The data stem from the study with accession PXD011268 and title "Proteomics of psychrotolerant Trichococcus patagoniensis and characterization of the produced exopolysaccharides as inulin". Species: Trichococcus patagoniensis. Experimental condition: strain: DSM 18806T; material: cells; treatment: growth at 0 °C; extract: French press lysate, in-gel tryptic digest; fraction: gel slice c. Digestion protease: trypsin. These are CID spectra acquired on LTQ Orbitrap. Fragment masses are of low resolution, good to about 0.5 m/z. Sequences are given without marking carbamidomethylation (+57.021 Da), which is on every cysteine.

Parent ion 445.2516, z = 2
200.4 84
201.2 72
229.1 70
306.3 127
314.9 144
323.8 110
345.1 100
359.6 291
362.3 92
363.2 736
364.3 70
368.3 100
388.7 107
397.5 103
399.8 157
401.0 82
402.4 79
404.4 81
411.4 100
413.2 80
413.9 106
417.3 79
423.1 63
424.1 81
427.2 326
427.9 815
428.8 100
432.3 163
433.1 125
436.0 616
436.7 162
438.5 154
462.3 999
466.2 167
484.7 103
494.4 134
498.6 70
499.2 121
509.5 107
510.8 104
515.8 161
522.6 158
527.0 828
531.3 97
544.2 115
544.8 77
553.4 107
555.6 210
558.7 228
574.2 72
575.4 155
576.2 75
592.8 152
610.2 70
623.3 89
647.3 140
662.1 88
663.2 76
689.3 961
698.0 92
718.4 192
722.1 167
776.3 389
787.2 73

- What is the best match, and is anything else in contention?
  ISNLVGMR (very high)

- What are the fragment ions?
  363.2 y3, 462.3 y4, 575.4 y5, 689.3 y6, 776.3 y7, 388.7 y7++, 201.2 b2, 527.0 b5, 345.1 y3-H2O or y6++, 436.0 precursor-H2O++, 364.3 y3 isotope